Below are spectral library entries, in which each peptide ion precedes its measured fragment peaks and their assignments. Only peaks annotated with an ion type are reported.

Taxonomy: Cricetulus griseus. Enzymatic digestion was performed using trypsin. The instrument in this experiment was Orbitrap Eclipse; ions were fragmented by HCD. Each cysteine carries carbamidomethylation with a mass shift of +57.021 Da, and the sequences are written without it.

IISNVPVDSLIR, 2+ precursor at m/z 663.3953
m/z 173.129 intensiteit 156 (int. IS-CO)
m/z 175.119 intensiteit 39 (y1)
m/z 199.181 intensiteit 279 (a2)
m/z 201.124 intensiteit 90 (int. IS)
m/z 202.083 intensiteit 100 (int. SN)
m/z 227.176 intensiteit 137 (b2)
m/z 301.152 intensiteit 79 (int. SNV)
m/z 314.208 intensiteit 31 (b3)
m/z 315.167 intensiteit 35 (int. ISN)
m/z 400.238 intensiteit 46 (y7++)
m/z 410.241 intensiteit 43 (b4-H2O)
m/z 414.236 intensiteit 102 (int. ISNV)
m/z 428.252 intensiteit 58 (b4)
m/z 488.321 intensiteit 82 (y4)
m/z 499.325 intensiteit 40 (a5)
m/z 510.294 intensiteit 22 (b5-NH3)
m/z 527.321 intensiteit 95 (b5)
m/z 603.348 intensiteit 22 (y5)
m/z 654.392 intensiteit 29 (parent-H2O++)
m/z 702.415 intensiteit 20 (y6)
m/z 799.469 intensiteit 1000 (y7)
m/z 898.538 intensiteit 66 (y8)
m/z 1012.580 intensiteit 70 (y9)
m/z 1082.589 intensiteit 33 (y10-NH3)
m/z 1099.613 intensiteit 458 (y10)
Estimated confidence: 0.99